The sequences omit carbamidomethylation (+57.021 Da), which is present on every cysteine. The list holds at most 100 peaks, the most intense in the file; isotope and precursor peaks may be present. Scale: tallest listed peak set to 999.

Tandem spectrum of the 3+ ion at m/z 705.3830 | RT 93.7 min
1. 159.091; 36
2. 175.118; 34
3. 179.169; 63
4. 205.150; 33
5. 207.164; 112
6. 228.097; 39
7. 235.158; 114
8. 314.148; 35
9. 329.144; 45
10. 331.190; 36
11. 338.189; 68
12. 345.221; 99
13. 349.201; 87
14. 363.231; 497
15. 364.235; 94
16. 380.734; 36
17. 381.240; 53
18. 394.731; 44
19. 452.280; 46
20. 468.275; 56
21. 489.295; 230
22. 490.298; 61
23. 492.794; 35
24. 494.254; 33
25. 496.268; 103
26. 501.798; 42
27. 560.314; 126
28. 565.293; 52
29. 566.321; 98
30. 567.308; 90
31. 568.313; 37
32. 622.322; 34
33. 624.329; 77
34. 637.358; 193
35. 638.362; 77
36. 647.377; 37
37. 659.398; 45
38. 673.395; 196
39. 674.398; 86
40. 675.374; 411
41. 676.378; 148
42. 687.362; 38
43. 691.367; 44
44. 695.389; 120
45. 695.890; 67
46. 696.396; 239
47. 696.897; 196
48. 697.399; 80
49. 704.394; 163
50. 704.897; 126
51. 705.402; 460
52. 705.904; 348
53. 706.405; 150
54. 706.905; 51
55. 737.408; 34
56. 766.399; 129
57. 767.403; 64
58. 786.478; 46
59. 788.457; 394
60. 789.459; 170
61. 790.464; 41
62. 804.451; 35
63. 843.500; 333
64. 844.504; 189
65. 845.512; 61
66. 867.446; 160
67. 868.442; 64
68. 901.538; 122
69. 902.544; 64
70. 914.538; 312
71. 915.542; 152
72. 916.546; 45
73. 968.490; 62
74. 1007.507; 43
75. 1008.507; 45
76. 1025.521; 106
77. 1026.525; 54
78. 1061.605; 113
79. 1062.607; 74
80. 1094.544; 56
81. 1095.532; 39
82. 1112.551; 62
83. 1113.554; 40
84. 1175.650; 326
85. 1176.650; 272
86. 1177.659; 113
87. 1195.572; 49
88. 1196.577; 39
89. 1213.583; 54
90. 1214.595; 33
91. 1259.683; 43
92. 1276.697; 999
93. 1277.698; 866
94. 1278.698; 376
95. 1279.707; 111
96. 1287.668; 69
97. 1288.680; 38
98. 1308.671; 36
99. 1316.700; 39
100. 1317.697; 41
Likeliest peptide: LWHGSRTTNFAGILSQGLR (prob. 0.99)
Error: +4.3 ppm | Share of listed intensity explained: 40% | Bond coverage: 11 of 18 | Taxon: Homo sapiens | Precursor neutral mass: 2113.127 Da | Stretches of unproven order: L1-G4, S5-T7, S15-Q16, G17-L18
Peak annotations:
- immonium W, 159.091
- y1, 175.118
- y3, 345.221
- b4, 494.254
- y5, 560.314
- y6, 673.395
- y6 isotope, 674.398
- y7, 786.478
- y8, 843.500
- y8 isotope, 844.504
- y8 2nd isotope, 845.512
- y9, 914.538
- y9 isotope, 915.542
- y9 2nd isotope, 916.546
- y10, 1061.605
- y10 isotope, 1062.607
- y11, 1175.650
- y11 isotope, 1176.650
- y11 2nd isotope, 1177.659
- y12, 1276.697
- y12 isotope, 1277.698
- y12 2nd isotope, 1278.698
- y12 3rd isotope, 1279.707

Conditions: Taxon: Homo sapiens. The spectra were recorded with HCD fragmentation.